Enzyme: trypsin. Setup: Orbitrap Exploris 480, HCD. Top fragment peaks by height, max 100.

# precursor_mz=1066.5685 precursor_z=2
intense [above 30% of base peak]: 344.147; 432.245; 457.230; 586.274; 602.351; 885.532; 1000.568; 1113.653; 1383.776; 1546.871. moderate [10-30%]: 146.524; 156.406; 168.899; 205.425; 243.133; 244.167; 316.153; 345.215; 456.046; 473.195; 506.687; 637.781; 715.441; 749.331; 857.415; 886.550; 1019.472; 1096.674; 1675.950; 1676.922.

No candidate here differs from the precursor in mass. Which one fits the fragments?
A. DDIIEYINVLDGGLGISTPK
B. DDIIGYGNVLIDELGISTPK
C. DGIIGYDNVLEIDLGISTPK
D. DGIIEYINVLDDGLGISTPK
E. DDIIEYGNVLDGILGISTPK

E - DDIIEYGNVLDGILGISTPK. How many b and y ions match? 11 for A, 7 for B, 5 for C, 5 for D and 15 for E.

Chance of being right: 0.90
Fragment annotation:
y2	244.167
y3	345.215
y4	432.245
y6	602.351
y7	715.441
y9	885.532
y10	1000.568
y11	1113.653
y14	1383.776
y15	1546.871
b3	344.147
b4	457.230
b5	586.274
b6	749.331
b9	1019.472
a3	316.153
internal IE	243.133